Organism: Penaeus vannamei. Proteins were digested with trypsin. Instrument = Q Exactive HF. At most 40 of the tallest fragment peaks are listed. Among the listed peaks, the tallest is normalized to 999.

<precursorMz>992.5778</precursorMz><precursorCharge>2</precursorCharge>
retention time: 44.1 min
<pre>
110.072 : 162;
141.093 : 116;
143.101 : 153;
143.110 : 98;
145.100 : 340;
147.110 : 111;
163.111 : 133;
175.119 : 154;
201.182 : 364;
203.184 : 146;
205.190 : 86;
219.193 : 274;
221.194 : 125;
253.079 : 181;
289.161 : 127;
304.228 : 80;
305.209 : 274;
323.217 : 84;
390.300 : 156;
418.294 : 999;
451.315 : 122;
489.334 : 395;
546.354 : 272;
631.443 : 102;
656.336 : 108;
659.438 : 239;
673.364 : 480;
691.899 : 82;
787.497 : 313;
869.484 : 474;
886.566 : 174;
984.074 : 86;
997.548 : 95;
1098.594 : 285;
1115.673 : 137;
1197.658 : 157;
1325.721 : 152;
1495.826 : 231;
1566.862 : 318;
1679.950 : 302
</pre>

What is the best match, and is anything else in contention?
(itraq8)-LAGLQVTQPVPSSIGGR - 99%

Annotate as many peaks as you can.
175.119 = y1+, 289.161 = y3+, 673.364 = y7+, 869.484 = y9+, 997.548 = y10+, 1098.594 = y11+, 1197.658 = y12+, 1325.721 = y13+, 1495.826 = y15+, 1566.862 = y16+, 418.294 = b1+, 489.334 = b2+, 546.354 = b3+, 659.438 = b4+, 787.497 = b5+, 886.566 = b6+, 1115.673 = b8+, 656.336 = y7-NH3+, 390.300 = a1+, 631.443 = a4+, 984.074 = prec-NH3++

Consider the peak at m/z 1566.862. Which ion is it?
m/z 1566.862 = y16+; the last 16 residues (AGLQVTQPVPSSIGGR), charge 1+.

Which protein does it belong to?
Small ribosomal subunit protein eS17 (C7M84_013113, A0A423SX22), residues 114 to 130.

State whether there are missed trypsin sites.
There are none.